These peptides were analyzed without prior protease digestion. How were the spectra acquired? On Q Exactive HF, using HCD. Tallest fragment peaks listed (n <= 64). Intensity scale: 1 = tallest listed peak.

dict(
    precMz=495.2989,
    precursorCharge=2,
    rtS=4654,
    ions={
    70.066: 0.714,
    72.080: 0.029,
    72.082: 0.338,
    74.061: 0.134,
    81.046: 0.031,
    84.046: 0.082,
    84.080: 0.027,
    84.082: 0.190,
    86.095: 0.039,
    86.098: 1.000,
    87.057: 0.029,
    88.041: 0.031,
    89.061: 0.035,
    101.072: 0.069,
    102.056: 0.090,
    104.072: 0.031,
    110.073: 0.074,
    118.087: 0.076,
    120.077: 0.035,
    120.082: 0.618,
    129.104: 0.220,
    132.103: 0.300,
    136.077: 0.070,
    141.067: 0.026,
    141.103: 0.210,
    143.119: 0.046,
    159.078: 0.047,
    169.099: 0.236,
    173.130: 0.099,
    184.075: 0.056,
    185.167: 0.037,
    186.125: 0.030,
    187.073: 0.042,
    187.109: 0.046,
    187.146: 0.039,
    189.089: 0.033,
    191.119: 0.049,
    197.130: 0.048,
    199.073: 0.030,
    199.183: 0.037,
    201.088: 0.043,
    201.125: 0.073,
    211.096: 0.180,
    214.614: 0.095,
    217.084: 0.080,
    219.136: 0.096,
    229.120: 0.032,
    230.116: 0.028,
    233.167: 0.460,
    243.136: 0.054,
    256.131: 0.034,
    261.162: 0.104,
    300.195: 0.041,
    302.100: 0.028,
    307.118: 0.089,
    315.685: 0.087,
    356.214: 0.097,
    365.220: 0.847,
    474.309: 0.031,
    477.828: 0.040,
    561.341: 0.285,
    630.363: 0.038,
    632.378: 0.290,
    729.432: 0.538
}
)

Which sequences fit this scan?
FLPASLRSV
Assignment confidence: 0.99
Lower-ranked matches: none found

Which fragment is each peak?
118.087  y1
474.309  y4
561.341  y5
632.378  y6
729.432  y7
365.220  y7^2
261.162  b2
187.109  y2-H2O
356.214  y7-H2O^2
233.167  a2
141.067  internal AS-H2O
141.103  internal PA-CO
159.078  internal AS
169.099  internal PA
173.130  internal SL-CO
201.125  internal SL
256.131  internal PAS
70.066  imm. P
72.080  imm. V
86.098  imm. L/I
120.082  imm. F

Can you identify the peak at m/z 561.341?
m/z: 561.341 | Ion: y5 | Description: the last 5 residues (SLRSV), charge 1+

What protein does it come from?
Peroxisomal ATPase PEX1 (PEX1, O43933), residues 821 to 829.

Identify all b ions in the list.
b2.

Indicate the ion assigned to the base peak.
At m/z 86.098 the ion is imm. L/I, which denotes the immonium ion of leucine or isoleucine.